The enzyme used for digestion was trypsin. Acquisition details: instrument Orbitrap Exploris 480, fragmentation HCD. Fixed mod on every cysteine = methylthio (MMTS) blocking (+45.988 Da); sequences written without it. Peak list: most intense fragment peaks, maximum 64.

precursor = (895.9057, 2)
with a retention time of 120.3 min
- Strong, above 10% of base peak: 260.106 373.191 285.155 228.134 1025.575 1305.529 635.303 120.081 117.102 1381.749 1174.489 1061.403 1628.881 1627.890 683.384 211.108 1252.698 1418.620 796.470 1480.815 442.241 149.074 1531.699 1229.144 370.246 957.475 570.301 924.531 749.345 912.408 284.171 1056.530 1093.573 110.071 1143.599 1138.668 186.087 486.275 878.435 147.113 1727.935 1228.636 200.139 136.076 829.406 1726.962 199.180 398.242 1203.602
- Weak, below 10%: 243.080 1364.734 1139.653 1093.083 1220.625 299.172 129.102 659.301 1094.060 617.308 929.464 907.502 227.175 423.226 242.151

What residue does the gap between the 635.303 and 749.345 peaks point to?
The gap equals 114.042 and corresponds to asparagine (N), which has a residue mass of 114.043.

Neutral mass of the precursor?
1789.797 Da [(m/z − 1.00728) × 2].

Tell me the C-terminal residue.
Residue: lysine (K).

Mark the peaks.
147.11 [y1]; 423.23 [y3]; 635.30 [y5]; 749.35 [y6]; 912.41 [y7]; 1061.40 [y8]; 1174.49 [y9]; 1305.53 [y10]; 1418.62 [y11]; 1531.70 [y12]; 260.11 [b2]; 373.19 [b3]; 486.28 [b4]; 129.10 [y1-H2O]; 243.08 [b2-NH3]; 120.08 [imm. F]; 136.08 [imm. Y]

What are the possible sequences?
MQLIMLCYNPDFEK
Reliability: very high, 99%
Lower-ranked matches: none close

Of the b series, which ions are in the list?
b2, b3 and b4.

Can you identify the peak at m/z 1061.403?
m/z 1061.403 is due to y8, that is, the last 8 residues (CYNPDFEK), charge 1+.

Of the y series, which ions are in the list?
y1, y3, y5, y6, y7, y8, y9, y10, y11 and y12.